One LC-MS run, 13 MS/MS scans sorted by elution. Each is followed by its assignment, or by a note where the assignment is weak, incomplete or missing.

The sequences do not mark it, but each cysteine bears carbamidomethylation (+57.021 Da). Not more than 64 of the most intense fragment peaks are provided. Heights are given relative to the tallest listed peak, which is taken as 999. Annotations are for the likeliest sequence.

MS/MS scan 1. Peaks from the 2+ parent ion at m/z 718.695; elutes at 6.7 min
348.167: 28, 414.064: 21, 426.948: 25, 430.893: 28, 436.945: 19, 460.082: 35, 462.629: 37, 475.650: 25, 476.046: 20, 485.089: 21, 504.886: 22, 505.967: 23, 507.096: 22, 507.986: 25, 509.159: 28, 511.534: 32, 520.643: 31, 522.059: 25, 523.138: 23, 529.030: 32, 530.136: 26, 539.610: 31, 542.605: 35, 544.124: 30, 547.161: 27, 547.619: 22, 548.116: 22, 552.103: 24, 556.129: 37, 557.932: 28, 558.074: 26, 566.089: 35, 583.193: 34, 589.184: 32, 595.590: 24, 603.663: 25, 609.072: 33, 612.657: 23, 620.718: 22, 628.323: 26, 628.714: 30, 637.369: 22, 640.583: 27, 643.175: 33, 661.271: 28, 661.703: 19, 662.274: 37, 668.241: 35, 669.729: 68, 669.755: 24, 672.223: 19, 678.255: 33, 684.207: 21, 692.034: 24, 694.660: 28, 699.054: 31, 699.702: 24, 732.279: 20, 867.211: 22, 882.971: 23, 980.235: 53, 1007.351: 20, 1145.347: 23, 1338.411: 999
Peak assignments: nothing assigned
Best hit: none found
Observed mass: 1435.375 Da

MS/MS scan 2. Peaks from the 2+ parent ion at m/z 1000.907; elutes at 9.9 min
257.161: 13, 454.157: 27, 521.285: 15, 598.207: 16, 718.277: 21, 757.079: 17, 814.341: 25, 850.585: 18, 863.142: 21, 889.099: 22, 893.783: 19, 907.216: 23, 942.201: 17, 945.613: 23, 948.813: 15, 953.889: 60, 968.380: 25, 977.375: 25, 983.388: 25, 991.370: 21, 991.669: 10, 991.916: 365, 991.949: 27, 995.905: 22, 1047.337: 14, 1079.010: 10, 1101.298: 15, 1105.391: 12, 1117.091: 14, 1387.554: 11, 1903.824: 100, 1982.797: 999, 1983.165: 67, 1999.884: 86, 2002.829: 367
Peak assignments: nothing assigned
Best hit: no confident match
Observed mass: 1999.799 Da

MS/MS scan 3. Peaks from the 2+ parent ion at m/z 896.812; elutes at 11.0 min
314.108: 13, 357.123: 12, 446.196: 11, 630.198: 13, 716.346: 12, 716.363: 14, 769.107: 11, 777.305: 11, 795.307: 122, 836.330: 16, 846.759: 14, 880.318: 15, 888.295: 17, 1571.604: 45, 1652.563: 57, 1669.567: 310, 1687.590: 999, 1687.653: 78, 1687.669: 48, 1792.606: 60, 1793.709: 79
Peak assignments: nothing assigned
Best hit: no reliable match
Observed mass: 1791.609 Da

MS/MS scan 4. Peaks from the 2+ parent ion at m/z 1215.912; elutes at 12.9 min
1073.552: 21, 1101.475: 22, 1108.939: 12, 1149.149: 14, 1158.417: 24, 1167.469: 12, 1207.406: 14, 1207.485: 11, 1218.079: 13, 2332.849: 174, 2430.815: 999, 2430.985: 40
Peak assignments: nothing assigned
Best hit: unknown
Observed mass: 2429.809 Da

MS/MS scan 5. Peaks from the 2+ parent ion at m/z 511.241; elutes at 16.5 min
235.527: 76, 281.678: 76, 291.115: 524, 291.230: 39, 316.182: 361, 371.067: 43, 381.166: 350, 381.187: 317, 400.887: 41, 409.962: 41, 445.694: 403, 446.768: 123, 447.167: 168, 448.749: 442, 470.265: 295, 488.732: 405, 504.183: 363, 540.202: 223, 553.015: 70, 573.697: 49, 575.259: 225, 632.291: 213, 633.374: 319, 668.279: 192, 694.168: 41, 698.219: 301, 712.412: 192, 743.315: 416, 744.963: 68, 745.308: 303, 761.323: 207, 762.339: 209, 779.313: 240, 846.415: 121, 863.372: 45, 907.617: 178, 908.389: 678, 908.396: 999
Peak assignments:
381.166,b5^2
445.694,y6-H2O^2
504.183,b3
743.315,b5-H2O
761.323,b5
908.389,y6
Best hit: LFY[+79.9663]EKNK [30%] or another sequence or form [70%]
Observed mass: 1020.467 Da

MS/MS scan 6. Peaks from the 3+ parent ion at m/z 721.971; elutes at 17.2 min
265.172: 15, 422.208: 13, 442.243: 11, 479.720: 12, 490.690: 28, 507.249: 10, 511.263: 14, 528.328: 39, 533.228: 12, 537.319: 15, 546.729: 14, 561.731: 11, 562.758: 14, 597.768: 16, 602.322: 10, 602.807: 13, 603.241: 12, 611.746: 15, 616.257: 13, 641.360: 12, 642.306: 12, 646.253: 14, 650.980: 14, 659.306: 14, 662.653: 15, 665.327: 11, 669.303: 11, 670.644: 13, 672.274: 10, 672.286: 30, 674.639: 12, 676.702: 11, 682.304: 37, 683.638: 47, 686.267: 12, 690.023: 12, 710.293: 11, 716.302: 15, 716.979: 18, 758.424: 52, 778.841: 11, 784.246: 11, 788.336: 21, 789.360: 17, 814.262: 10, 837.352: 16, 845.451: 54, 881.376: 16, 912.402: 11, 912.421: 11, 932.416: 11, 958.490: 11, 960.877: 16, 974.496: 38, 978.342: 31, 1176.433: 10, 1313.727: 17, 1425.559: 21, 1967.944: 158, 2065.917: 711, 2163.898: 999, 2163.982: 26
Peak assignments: nothing assigned
Best hit: unassigned
Observed mass: 2162.891 Da

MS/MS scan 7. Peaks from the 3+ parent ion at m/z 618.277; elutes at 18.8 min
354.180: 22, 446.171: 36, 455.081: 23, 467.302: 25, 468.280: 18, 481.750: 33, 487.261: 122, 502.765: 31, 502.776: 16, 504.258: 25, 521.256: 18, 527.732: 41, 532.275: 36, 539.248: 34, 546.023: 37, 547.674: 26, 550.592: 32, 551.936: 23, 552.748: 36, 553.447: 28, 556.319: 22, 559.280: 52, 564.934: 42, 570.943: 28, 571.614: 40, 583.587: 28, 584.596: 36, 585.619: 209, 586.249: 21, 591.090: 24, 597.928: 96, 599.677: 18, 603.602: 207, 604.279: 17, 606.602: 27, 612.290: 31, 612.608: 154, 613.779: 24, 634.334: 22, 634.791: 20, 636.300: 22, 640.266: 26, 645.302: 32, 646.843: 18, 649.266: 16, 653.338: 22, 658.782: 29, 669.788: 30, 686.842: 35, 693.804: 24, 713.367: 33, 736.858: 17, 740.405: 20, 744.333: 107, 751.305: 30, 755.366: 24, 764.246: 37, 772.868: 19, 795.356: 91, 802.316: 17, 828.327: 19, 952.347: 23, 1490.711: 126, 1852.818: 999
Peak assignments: nothing assigned
Best hit: no peptide assigned
Observed mass: 1851.809 Da

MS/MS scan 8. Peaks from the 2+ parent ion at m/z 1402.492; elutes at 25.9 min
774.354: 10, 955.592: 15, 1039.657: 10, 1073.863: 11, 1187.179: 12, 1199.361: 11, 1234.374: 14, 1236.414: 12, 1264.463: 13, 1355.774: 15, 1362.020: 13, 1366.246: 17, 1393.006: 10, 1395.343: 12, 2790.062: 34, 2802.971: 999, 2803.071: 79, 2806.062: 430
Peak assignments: nothing assigned
Best hit: no confident match
Observed mass: 2802.969 Da

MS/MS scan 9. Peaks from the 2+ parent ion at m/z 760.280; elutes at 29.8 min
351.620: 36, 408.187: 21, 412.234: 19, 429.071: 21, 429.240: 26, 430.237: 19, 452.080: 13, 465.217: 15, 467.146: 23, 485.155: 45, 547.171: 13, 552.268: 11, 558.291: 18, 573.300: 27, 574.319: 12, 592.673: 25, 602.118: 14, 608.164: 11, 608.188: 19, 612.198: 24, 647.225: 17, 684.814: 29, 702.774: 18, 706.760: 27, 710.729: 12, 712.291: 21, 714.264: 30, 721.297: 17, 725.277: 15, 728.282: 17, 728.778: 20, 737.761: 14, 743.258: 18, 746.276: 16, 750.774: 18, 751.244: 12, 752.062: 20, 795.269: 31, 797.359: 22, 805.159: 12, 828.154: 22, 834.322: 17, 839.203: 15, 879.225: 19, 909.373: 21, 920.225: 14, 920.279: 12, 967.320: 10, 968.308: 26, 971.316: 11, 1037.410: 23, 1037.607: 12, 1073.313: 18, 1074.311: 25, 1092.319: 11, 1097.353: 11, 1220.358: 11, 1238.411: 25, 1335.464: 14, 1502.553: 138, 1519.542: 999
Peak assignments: nothing assigned
Best hit: no peptide assigned
Observed mass: 1518.545 Da

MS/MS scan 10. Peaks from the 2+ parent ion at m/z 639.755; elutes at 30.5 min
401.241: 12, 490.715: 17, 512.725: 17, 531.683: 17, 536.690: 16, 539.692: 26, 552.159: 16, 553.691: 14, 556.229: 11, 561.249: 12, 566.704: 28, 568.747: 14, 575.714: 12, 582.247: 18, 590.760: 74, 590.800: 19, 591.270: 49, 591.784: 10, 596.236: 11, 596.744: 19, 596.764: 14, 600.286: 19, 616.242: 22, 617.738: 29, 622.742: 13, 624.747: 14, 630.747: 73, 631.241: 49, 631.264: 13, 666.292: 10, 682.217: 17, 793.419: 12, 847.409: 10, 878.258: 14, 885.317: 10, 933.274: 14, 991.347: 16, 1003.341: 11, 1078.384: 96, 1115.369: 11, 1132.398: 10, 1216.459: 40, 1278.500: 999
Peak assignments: nothing assigned
Best hit: unassigned
Observed mass: 1277.495 Da

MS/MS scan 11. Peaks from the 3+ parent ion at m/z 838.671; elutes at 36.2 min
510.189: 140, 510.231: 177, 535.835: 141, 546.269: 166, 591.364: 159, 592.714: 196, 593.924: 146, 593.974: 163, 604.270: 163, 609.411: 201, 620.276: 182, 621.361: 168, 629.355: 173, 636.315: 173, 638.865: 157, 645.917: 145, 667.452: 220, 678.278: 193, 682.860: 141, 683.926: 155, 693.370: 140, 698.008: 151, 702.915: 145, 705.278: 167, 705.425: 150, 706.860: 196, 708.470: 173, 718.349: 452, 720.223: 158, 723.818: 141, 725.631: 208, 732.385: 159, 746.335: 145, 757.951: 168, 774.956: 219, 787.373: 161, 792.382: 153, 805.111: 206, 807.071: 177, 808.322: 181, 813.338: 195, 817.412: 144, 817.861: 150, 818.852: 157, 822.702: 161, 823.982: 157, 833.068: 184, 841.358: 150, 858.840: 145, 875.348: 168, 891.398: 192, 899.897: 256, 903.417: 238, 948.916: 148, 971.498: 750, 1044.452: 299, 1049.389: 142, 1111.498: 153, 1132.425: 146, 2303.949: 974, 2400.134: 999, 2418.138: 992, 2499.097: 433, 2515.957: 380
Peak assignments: nothing assigned
Best hit: none found
Observed mass: 2512.991 Da

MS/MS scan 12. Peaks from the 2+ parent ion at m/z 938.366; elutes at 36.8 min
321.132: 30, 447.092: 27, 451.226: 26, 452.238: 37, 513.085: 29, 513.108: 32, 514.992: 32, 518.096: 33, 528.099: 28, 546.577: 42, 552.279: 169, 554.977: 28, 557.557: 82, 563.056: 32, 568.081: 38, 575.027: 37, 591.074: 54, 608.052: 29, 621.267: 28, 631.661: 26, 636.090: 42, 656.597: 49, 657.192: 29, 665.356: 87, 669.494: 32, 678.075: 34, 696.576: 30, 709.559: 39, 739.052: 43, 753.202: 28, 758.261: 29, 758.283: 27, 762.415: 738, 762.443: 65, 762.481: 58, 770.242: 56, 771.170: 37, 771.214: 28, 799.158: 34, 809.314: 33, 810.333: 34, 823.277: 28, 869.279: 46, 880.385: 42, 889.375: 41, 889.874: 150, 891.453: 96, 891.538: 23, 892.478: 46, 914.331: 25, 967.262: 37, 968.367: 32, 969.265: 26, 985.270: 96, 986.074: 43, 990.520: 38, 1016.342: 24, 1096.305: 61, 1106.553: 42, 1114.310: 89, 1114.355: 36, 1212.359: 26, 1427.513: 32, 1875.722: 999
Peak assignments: nothing assigned
Best hit: unknown
Observed mass: 1874.717 Da

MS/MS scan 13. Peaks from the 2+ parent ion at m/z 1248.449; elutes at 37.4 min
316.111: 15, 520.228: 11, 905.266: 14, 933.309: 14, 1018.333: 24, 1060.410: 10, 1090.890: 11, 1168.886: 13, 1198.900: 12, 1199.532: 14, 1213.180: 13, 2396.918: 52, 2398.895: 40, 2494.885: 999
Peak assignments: nothing assigned
Best hit: not identified
Observed mass: 2494.883 Da

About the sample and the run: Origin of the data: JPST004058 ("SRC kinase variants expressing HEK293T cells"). Organism(s): Homo sapiens. Sample conditions: strain: HEK293T; material: cell lysate; extract: TiO2 phosphopeptide enrichment. The sample was digested using trypsin.